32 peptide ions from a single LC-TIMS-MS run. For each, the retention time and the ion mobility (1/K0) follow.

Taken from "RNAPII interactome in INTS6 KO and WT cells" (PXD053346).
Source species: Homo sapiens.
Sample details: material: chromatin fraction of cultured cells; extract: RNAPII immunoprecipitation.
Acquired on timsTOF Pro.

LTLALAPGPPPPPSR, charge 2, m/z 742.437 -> 1/K0 1.002, RT 29.1 min
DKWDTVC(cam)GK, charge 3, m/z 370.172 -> 1/K0 0.679, RT 12.2 min
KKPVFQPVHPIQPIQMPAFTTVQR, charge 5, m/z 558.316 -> 1/K0 0.870, RT 28.5 min
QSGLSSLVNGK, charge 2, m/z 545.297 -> 1/K0 0.859, RT 19.4 min
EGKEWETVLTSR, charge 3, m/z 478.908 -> 1/K0 0.731, RT 22.5 min
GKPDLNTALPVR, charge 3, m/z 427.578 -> 1/K0 0.722, RT 18.4 min
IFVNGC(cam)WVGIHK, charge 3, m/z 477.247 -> 1/K0 0.774, RT 25.1 min
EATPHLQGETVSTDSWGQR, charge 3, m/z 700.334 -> 1/K0 0.874, RT 19.4 min
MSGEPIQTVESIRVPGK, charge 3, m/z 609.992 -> 1/K0 0.870, RT 26.0 min
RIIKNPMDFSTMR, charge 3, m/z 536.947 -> 1/K0 0.822, RT 20.8 min
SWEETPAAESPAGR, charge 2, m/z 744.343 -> 1/K0 0.954, RT 16.4 min
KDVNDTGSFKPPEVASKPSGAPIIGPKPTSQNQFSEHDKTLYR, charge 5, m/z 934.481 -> 1/K0 1.061, RT 20.0 min
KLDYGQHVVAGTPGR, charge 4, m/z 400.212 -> 1/K0 0.760, RT 12.9 min
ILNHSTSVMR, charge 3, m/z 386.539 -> 1/K0 0.733, RT 10.8 min
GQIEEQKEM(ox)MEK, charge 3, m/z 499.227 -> 1/K0 0.737, RT 8.4 min
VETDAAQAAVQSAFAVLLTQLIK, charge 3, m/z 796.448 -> 1/K0 1.051, RT 43.0 min
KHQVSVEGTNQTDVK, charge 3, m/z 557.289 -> 1/K0 0.781, RT 7.0 min
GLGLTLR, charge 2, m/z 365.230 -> 1/K0 0.741, RT 22.9 min
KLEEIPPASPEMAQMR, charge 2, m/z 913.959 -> 1/K0 1.080, RT 21.5 min
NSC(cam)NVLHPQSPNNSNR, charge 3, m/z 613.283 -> 1/K0 0.823, RT 10.0 min
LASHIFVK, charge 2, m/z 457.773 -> 1/K0 0.814, RT 14.6 min
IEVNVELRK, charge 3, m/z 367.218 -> 1/K0 0.698, RT 17.2 min
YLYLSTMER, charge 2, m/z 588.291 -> 1/K0 0.902, RT 25.6 min
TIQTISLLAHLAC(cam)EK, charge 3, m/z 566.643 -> 1/K0 0.862, RT 34.7 min
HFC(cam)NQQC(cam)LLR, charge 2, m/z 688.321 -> 1/K0 0.942, RT 14.3 min
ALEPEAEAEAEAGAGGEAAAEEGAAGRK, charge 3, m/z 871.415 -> 1/K0 1.090, RT 21.0 min
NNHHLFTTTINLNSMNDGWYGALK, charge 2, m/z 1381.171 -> 1/K0 1.301, RT 32.7 min
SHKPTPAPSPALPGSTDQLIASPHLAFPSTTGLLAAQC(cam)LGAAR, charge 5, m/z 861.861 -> 1/K0 1.104, RT 35.6 min
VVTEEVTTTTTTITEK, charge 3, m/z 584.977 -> 1/K0 0.863, RT 19.4 min
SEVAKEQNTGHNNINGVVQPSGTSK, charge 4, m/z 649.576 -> 1/K0 0.884, RT 10.8 min
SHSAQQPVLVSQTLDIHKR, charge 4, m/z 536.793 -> 1/K0 0.789, RT 16.9 min
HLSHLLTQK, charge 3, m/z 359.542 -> 1/K0 0.740, RT 9.3 min